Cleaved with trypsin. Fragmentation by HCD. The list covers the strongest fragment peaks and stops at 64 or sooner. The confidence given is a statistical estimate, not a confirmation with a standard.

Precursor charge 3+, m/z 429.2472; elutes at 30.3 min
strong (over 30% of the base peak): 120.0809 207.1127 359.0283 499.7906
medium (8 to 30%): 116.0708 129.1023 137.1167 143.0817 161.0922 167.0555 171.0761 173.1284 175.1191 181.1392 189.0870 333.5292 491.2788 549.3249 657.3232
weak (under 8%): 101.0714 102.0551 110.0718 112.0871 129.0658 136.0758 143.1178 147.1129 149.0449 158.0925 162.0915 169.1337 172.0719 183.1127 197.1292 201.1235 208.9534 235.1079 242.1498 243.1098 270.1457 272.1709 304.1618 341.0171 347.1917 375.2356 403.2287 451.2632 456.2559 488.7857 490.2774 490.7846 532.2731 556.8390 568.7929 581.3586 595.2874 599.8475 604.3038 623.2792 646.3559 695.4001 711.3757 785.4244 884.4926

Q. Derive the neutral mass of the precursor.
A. Neutral mass = 3 × (m/z − 1.00728) = 1284.720 Da.

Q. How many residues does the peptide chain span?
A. 12 residues long.

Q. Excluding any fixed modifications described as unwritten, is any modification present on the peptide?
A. The answer is no.

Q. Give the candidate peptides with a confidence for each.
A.
* STVPVRAAESIR (confidence 99%)

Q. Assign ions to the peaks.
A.
- imm. E, 102.0551
- imm. R-NH3, 112.0871
- y_1-NH3, 158.0925
- a_2, 161.0922
- b_2-H2O, 171.0761
- y_1, 175.1191
- b_2, 189.0870
- b_3-H2O, 270.1457
- y_9+++, 333.5292
- y_3, 375.2356
- y_8++, 451.2632
- b_9++, 456.2559
- y_9-H2O++, 490.7846
- y_9-NH3++, 491.2788
- y_9++, 499.7906
- y_10++, 549.3249
- y_11++, 599.8475
- y_6, 646.3559
- y_7-NH3, 785.4244
- y_8-NH3, 884.4926